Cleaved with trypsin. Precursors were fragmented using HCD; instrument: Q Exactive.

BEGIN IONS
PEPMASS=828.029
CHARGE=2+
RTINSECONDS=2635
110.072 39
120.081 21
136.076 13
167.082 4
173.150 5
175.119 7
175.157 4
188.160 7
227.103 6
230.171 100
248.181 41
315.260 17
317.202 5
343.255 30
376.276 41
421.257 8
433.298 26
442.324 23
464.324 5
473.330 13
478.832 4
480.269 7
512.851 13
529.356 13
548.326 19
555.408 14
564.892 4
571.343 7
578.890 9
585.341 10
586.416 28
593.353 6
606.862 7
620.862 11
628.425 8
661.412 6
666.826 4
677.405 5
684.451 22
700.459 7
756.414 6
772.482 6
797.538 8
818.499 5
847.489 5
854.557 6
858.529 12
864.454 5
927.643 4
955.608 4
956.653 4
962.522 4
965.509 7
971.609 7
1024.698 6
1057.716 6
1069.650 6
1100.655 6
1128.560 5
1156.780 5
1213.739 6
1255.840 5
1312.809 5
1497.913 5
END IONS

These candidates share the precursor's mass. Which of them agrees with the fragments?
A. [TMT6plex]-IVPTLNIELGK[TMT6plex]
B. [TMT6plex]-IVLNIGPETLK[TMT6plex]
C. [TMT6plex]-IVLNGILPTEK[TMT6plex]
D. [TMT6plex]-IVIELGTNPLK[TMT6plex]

D, namely [TMT6plex]-IVIELGTNPLK[TMT6plex].

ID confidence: 99%
What each peak is: 376.276 y(1) | 586.416 y(3) | 700.459 y(4) | 858.529 y(6) | 971.609 y(7) | 1100.655 y(8) | 1213.739 y(9) | 1312.809 y(10) | 343.255 b(1) | 442.324 b(2) | 555.408 b(3) | 684.451 b(4) | 797.538 b(5) | 854.557 b(6) | 955.608 b(7) | 1069.650 b(8) | 421.257 y(6)-NH3++ | 315.260 a(1) | 230.171 tag ion